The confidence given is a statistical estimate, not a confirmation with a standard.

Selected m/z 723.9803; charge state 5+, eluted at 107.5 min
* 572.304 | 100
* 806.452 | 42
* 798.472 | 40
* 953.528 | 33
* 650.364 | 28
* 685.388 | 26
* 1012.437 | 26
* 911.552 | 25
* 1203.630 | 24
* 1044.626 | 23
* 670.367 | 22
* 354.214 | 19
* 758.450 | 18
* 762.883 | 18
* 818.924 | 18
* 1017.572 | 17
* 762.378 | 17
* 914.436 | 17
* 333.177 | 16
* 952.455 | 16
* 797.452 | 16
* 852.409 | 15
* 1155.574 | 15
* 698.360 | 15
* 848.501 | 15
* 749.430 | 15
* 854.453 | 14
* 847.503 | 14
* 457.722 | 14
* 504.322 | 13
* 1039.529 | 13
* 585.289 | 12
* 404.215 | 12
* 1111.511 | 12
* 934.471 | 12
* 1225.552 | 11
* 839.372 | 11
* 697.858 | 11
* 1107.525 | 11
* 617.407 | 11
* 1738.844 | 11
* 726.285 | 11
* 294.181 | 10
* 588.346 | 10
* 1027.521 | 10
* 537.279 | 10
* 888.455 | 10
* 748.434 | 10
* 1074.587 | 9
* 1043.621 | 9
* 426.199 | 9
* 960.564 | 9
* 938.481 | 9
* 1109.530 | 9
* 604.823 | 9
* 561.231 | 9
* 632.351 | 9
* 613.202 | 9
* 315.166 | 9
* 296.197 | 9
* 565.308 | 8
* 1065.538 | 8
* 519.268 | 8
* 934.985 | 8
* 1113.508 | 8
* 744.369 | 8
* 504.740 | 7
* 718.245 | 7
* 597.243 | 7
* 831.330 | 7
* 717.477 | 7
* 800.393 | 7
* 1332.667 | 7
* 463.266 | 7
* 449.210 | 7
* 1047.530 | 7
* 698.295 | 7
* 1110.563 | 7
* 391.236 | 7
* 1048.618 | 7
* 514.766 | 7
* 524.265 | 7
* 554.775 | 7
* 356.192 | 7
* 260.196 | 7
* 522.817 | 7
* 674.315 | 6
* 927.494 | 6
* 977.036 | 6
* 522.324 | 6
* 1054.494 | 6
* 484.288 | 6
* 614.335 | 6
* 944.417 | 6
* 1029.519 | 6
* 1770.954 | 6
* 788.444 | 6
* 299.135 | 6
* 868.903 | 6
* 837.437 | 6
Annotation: {"y3 +GEK": 333.177, "y4 +A": 404.215, "y6 +PA": 572.304, "y7 +I": 685.388, "y8 +L": 798.472, "y9 +I": 911.552, "y10 +H": 1048.618, "y11²⁺ +C(cam)": 604.823, "y13²⁺ +AD": 697.858, "y14²⁺ +E": 762.378, "y15²⁺ +L": 818.924, "y21²⁺": 1155.574, "y25³⁺": 888.455, "b5": 537.279, "b6 +I": 650.364, "b7 +V": 749.430, "b8 +G": 806.452, "b9 +F": 953.528, "y3-H2O": 315.166, "b5-H2O": 519.268, "b6-H2O": 632.351, "b8-H2O": 788.444, "int. PGAK": 354.214, "int. PAAGE": 426.199, "int. C(cam)HIL": 524.265, "int. PYEGN": 561.231, "int. PYEGNI": 674.315, "y13²⁺ M+1": 698.360, "y14²⁺ M+1": 762.883}
Peptide matches:
1. LQHGTIVGFPGAKPYEGNILEADC(cam)HILIPAAGEK | 99%
PTMs: carbamidomethylation on C24
Precursor mass error: +2.6 ppm
Bond coverage: 17 of 33
Stretches of unproven order: L1-T5, P10-K13, P14-I19, A22-D23, P29-A30, G32-K34

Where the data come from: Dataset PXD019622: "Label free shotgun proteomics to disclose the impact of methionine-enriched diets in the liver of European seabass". Source organism: Dicentrarchus labrax. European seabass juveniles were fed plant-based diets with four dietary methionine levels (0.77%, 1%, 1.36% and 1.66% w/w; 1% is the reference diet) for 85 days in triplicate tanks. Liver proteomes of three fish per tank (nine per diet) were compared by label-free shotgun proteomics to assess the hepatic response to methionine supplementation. Sample details: material: liver; time: 85 days of feeding. Proteolytic enzyme: trypsin. MS instrument: Q Exactive.